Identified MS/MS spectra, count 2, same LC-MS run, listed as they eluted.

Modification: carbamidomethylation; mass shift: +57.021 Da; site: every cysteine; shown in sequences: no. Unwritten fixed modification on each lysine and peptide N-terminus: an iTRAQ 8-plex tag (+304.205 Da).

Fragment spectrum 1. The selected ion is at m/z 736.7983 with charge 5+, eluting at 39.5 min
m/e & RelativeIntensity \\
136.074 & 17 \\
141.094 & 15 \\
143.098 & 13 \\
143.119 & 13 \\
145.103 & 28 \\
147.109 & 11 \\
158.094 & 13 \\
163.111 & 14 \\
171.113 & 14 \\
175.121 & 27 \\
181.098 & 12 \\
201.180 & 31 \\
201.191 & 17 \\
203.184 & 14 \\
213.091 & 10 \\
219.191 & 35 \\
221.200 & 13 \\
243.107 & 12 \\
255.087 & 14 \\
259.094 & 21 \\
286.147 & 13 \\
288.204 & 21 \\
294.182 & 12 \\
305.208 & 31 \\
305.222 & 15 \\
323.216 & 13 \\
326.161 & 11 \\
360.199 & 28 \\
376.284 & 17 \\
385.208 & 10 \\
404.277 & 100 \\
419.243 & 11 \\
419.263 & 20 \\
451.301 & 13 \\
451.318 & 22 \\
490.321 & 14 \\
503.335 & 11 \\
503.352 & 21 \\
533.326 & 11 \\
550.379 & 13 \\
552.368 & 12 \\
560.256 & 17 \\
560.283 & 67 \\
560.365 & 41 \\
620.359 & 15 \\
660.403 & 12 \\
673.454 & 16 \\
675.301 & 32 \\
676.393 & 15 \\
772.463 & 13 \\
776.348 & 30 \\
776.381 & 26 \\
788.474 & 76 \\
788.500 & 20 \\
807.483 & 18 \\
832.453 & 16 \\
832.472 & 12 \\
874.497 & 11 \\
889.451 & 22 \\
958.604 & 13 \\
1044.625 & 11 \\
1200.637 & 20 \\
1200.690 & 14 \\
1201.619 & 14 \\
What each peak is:
175.12 → y1
360.20 → y3
560.28 → y5
675.30 → y6
776.35 → y7
889.45 → y8
1200.64 → y11
404.28 → b1
503.35 → b2
560.37 → b3
673.45 → b4
788.47 → b5
958.60 → b7
158.09 → y1-NH3
286.15 → y2-NH3
376.28 → a1
143.12 → internal GI-CO
171.11 → internal GI
385.21 → internal VGID
676.39 → internal EGGK
Proposed peptide: VVGIDLGTTNSAVAAMEGGKPTIITN(deam)AEGQR
Probability correct: 0.90
Runners-up: none

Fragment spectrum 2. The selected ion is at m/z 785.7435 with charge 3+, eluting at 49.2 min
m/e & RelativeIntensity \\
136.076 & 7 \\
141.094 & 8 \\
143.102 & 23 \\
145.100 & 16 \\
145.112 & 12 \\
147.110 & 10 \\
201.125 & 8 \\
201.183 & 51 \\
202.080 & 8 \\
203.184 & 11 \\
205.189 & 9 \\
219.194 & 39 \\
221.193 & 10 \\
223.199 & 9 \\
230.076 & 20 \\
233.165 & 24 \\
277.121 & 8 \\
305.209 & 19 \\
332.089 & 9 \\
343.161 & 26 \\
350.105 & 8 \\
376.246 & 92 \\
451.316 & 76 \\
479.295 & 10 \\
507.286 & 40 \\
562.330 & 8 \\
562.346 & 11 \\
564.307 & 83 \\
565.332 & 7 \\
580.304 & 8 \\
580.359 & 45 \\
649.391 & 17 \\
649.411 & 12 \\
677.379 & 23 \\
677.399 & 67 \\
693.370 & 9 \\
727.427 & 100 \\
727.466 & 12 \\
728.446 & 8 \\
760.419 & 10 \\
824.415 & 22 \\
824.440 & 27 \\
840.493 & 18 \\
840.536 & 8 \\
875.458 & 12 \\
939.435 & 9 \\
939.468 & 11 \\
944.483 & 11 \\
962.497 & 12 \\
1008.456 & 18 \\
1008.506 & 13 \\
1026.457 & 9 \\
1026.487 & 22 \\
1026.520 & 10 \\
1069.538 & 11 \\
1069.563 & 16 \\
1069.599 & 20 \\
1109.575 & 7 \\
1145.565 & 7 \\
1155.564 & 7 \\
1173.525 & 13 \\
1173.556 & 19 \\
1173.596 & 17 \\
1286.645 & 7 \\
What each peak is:
451.32 → y1
580.36 → y2
727.43 → y3
1069.60 → y6
376.25 → b1
507.29 → b2
564.31 → b3
677.40 → b4
824.44 → b5
939.47 → b6
1026.49 → b7
1173.56 → b8
1286.65 → b9
562.35 → y2-H2O
875.46 → b6-CH4SO
1155.56 → b8-H2O
479.30 → a2
1145.57 → a8
202.08 → internal ND-CO
230.08 → internal ND
343.16 → internal IND
Proposed peptide: AMGIM(ox)N(deam)SFINDIFEK
Probability correct: 0.98
Runners-up: none

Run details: Taxonomy: Arachis hypogaea. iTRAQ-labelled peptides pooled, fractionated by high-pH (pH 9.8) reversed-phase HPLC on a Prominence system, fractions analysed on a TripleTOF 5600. Sample details: run type: fraction series; material: shell; extract: high-pH reversed-phase peptide fraction; itraq channels: mixed treatment conditions. The protease here was trypsin. The instrument in this experiment was TripleTOF 5600.